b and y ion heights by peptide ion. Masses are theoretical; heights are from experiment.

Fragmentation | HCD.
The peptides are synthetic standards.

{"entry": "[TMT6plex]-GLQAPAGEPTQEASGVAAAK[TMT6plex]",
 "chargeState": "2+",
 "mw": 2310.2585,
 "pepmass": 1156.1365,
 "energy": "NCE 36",
 "peaks": {"599.371": [100, "b(4)"],"528.334": [89, "b(3)"],"953.525": [80, "b(8)"],"1358.748": [56, "y(12)"],"589.387": [41, "y(4)"],"1712.902": [39, "y(16)"],"518.350": [34, "y(3)"],"376.276": [32, "y(1)"],"447.313": [30, "y(2)"],"400.276": [24, "b(2)"],"767.461": [22, "b(6)"],"832.509": [22, "y(7)"],"903.546": [21, "y(8)"],"287.192": [20, "b(1)"],"745.477": [17, "y(6)"],"856.954": [16, "y(16)²⁺"],"1032.589": [9, "y(9)"],"688.456": [7, "y(5)"],"824.483": [6, "b(7)"]}}

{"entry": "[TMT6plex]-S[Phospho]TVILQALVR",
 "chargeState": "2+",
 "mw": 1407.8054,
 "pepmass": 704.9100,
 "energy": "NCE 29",
 "peaks": {"175.119": [100, "y(1)"],"397.169": [95, "b(1)"],"1012.651": [83, "y(9)"],"710.369": [65, "b(4)"],"699.451": [58, "y(6)"],"812.535": [56, "y(7)"],"597.285": [30, "b(3)"],"458.309": [29, "y(4)"],"586.367": [29, "y(5)"],"1234.701": [28, "b(9)"],"911.604": [26, "y(8)"],"387.271": [16, "y(3)"],"823.453": [16, "b(5)"],"951.511": [16, "b(6)"],"498.216": [14, "b(2)"]}}

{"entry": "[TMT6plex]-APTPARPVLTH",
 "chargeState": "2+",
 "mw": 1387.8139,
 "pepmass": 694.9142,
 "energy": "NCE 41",
 "peaks": {"301.207": [100, "b(1)"],"156.077": [84, "y(1)"],"1088.621": [43, "y(10)"],"499.308": [41, "b(3)"],"257.124": [29, "y(2)"],"566.330": [18, "y(5)"],"890.521": [15, "y(8)"],"412.253": [14, "b(6)²⁺"],"667.398": [11, "b(5)"],"370.208": [9, "y(3)"],"398.260": [9, "b(2)"],"617.379": [9, "b(10)²⁺"],"566.856": [4, "b(9)²⁺"],"823.499": [4, "b(6)"],"510.314": [3, "b(8)²⁺"],"460.779": [2, "b(7)²⁺"]}}

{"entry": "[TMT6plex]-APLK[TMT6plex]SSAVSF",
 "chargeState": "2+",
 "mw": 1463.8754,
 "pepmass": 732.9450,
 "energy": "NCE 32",
 "peaks": {"606.889": [100, "b(8)²⁺"],"557.355": [98, "b(7)²⁺"],"301.207": [54, "b(1)"],"650.405": [51, "b(9)²⁺"],"1164.683": [51, "y(9)"],"521.837": [27, "b(6)²⁺"],"478.321": [8, "b(5)²⁺"],"582.845": [7, "y(9)²⁺"],"253.118": [6, "y(2)"],"954.546": [6, "y(7)"],"511.344": [4, "b(3)"],"398.260": [3, "b(2)"],"1113.703": [3, "b(7)"],"166.086": [2, "y(1)"],"868.602": [2, "b(4)"],"1042.666": [2, "b(6)"],"1067.630": [2, "y(8)"],"1212.772": [2, "b(8)"]}}

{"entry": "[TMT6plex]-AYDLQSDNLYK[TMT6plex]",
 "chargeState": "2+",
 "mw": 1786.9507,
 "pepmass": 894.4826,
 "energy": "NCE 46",
 "peaks": {"579.298": [100, "b(3)"],"301.207": [49, "b(1)"],"376.276": [19, "y(1)"],"464.271": [17, "b(2)"],"692.382": [12, "b(4)"],"539.339": [11, "y(2)"],"1022.499": [7, "b(7)"],"820.440": [6, "b(5)"],"652.423": [3, "y(3)"],"766.466": [3, "y(4)"],"1136.542": [3, "b(8)"],"907.472": [1, "b(6)"]}}

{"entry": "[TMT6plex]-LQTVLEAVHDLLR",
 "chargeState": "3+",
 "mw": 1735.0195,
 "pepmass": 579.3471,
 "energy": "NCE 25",
 "peaks": {"653.373": [100, "y(5)"],"671.429": [77, "b(4)"],"327.190": [63, "y(5)²⁺"],"516.314": [48, "y(4)"],"984.593": [46, "b(7)"],"752.441": [36, "y(6)"],"823.478": [36, "y(7)"],"952.521": [35, "y(8)"],"784.513": [33, "b(5)"],"476.764": [31, "y(8)²⁺"],"572.361": [29, "b(3)"],"610.864": [29, "b(9)²⁺"],"533.306": [27, "y(9)²⁺"],"1083.661": [27, "b(8)"],"412.243": [26, "y(7)²⁺"],"376.724": [24, "y(6)²⁺"],"913.556": [23, "b(6)"],"668.377": [21, "b(10)²⁺"],"1065.605": [20, "y(9)"],"781.461": [19, "b(12)²⁺"],"401.287": [15, "y(3)"],"724.919": [14, "b(11)²⁺"],"175.119": [13, "y(1)"],"471.313": [11, "b(2)"]}}

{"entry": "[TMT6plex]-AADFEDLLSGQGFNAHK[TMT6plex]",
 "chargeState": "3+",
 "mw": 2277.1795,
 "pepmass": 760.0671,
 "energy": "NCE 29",
 "peaks": {"376.276": [100, "y(1)"],"513.335": [87, "y(2)"],"487.271": [58, "b(3)"],"584.372": [43, "y(3)"],"698.415": [39, "y(4)"],"634.340": [36, "b(4)"],"257.171": [35, "y(2)²⁺"],"763.382": [25, "b(5)"],"451.756": [20, "y(6)²⁺"],"301.207": [15, "b(1)"],"349.711": [14, "y(4)²⁺"],"587.812": [14, "y(9)²⁺"],"292.690": [11, "y(3)²⁺"],"372.244": [10, "b(2)"],"544.296": [10, "y(8)²⁺"],"423.245": [7, "y(5)²⁺"],"644.354": [3, "y(10)²⁺"],"700.896": [3, "y(11)²⁺"]}}

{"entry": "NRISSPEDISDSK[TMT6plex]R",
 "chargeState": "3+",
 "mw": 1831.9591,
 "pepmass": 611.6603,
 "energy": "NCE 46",
 "peaks": {"175.119": [100, "y(1)"],"899.422": [60, "b(8)"],"310.208": [49, "y(3)²⁺"],"558.299": [38, "b(5)"],"467.780": [36, "y(6)²⁺"],"271.151": [31, "b(2)"],"638.341": [20, "y(9)²⁺"],"784.395": [15, "b(7)"],"1214.565": [11, "b(11)"],"471.267": [9, "b(4)"],"821.468": [9, "y(5)"],"619.409": [7, "y(3)"],"725.373": [7, "y(11)²⁺"]}}

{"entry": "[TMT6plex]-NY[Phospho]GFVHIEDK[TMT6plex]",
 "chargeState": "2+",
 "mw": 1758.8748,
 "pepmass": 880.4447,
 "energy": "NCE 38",
 "peaks": {"376.276": [100, "y(1)"],"620.345": [30, "y(3)"],"870.488": [24, "y(5)"],"344.213": [23, "b(1)"],"733.429": [23, "y(4)"],"791.333": [23, "b(4)"],"890.401": [21, "b(5)"],"491.303": [17, "y(2)"],"1027.460": [16, "b(6)"],"587.243": [12, "b(2)"],"1384.614": [8, "b(9)"],"1173.646": [6, "y(8)"],"644.264": [4, "b(3)"],"1140.544": [4, "b(7)"]}}

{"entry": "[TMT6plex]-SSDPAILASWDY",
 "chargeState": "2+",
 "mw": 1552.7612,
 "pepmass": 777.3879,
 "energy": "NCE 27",
 "peaks": {"800.435": [100, "b(6)"],"984.556": [54, "b(8)"],"913.519": [47, "b(7)"],"687.351": [41, "b(5)"],"1071.588": [39, "b(9)"],"519.261": [24, "b(3)"],"483.187": [10, "y(3)"],"754.341": [7, "y(6)"],"297.108": [6, "y(2)"],"570.219": [5, "y(4)"],"641.257": [4, "y(5)"],"182.081": [3, "y(1)"],"1372.695": [3, "b(11)"],"1257.668": [2, "b(10)"]}}

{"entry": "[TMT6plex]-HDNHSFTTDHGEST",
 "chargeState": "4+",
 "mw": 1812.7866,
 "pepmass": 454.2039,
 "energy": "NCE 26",
 "peaks": {"536.573": [100, "b(12)³⁺"],"565.583": [82, "b(13)³⁺"],"120.066": [47, "y(1)"],"410.699": [40, "b(5)²⁺"],"482.256": [35, "b(2)"],"367.183": [31, "b(4)²⁺"],"493.559": [27, "b(11)³⁺"],"642.794": [27, "b(9)²⁺"],"474.551": [16, "b(10)³⁺"],"596.299": [15, "b(3)"],"484.233": [13, "b(6)²⁺"],"207.098": [5, "y(2)"],"274.135": [4, "b(5)³⁺"],"298.653": [4, "b(3)²⁺"],"356.840": [4, "b(7)³⁺"],"534.757": [4, "b(7)²⁺"],"711.323": [4, "b(10)²⁺"],"746.295": [4, "y(7)"],"847.343": [4, "y(8)"],"367.229": [2, "b(1)"],"733.358": [2, "b(4)"]}}

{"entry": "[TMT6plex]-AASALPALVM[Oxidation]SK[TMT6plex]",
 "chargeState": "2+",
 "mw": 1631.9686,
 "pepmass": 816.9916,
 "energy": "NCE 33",
 "peaks": {"643.398": [100, "b(5)"],"530.314": [70, "b(4)"],"301.207": [24, "b(1)"],"372.244": [24, "b(2)"],"459.276": [24, "b(3)"],"990.586": [24, "y(7)"],"376.276": [18, "y(1)"],"463.308": [18, "y(2)"],"811.488": [12, "b(7)"],"610.343": [9, "y(3)"],"924.572": [9, "b(8)"],"709.412": [6, "y(4)"],"1023.640": [6, "b(9)"],"495.796": [3, "y(7)²⁺"]}}